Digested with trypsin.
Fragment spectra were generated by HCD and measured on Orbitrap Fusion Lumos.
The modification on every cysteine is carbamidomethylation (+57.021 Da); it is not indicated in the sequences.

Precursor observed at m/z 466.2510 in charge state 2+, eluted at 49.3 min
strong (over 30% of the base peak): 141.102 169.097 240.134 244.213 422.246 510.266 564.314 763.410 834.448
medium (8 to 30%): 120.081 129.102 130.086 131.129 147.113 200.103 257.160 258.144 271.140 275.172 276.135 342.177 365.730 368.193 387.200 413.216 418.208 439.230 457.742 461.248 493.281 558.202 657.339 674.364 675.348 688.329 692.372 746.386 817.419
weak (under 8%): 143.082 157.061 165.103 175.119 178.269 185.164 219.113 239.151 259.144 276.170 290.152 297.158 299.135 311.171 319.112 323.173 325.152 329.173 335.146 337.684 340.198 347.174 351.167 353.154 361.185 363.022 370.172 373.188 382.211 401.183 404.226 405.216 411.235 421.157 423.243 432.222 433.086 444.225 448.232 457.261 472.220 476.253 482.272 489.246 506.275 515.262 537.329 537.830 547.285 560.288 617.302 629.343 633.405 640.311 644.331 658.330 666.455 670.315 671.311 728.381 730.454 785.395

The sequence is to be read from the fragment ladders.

Neutral precursor mass: 930.487 Da, from m/z 466.2510 at charge 2+.

y series read C-terminus first; origin at water plus a proton (19.018):
y1 147.113: +128.095 = K
y2 275.172: +128.059 = Q
y4 493.281: +218.109 = a gap, perhaps A + F
y5 564.314: +71.033 = A
y6 692.372: +128.058 = Q
y7 763.410: +71.038 = A
y8 834.448: +71.038 = A
Spacing between the final y ion and MH+: 97.05 = P

b series, reading in from the N-terminus, initial value a proton (1.007):
b2 169.097: +168.090 = a gap, perhaps A + P
b3 240.134: +71.037 = A
b4 368.193: +128.059 = Q
b5 439.230: +71.037 = A
b6 510.266: +71.036 = A
b7 657.339: +147.073 = F
b8 785.395: +128.056 = Q
From the final b ion to the full peptide (MH+, water subtracted): 128.09 = K

Matched to PAAQAAFQK, 930.492 Da calc.

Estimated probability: 99%
Peak annotations: 147.113 = y1, 275.172 = y2, 493.281 = y4, 564.314 = y5, 692.372 = y6, 763.410 = y7, 382.211 = y7^2+, 834.448 = y8, 169.097 = b2, 240.134 = b3, 368.193 = b4, 439.230 = b5, 510.266 = b6, 657.339 = b7, 785.395 = b8, 129.102 = y1-H2O, 130.086 = y1-NH3, 257.160 = y2-H2O, 258.144 = y2-NH3, 405.216 = y3-NH3, 476.253 = y4-NH3, 547.285 = y5-NH3, 675.348 = y6-NH3, 746.386 = y7-NH3, 817.419 = y8-NH3, 351.167 = b4-NH3, 640.311 = b7-NH3, 141.102 = a2, 340.198 = a4, 411.235 = a5, 482.272 = a6, 629.343 = a7, 457.742 = parent-NH3^2+, 143.082 = internal-AA, 200.103 = internal-AQ, 219.113 = internal-AF, 271.140 = internal-AAQ, 276.135 = internal-FQ, 290.152 = internal-AAF, 342.177 = internal-AAQA, 347.174 = internal-AFQ, 418.208 = internal-QAAF, 120.081 = imm. F